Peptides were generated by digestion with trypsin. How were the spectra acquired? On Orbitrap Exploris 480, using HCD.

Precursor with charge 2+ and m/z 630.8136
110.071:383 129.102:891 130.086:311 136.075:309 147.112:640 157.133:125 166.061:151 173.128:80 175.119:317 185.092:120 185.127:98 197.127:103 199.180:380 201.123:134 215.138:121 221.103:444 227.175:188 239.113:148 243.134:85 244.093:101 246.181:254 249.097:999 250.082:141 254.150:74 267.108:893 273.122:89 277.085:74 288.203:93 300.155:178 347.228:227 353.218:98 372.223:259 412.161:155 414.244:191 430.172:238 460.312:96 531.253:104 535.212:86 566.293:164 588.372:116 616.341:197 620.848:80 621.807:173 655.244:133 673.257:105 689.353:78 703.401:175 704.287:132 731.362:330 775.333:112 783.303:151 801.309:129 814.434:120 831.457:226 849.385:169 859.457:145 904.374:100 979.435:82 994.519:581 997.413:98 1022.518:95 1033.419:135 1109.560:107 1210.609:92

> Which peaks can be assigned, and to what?
imm. H 110.071, y(1)-H2O 129.102, y(1)-NH3 130.086, imm. Y 136.075, y(1) 147.112, int(TV-CO) 173.128, int(LT-H2O) 197.127, int(TV) 201.123, int(LT) 215.138, a(2) 239.113, int(QD) 244.093, y(2) 246.181, b(2)-H2O 249.097, b(2) 267.108, y(3) 347.228, b(3)-H2O 412.161, b(3) 430.172, y(4) 460.312, int(YQDQ) 535.212, y(9)++ 566.293, y(5) 588.372, p-H2O++ 621.807, b(5)-H2O 655.244, b(5) 673.257, y(6) 703.401, b(6)-H2O 783.303, b(6) 801.309, y(7)-NH3 814.434, y(7) 831.457, y(8) 994.519

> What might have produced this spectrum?
#1 EHYQDQLTVK, near certain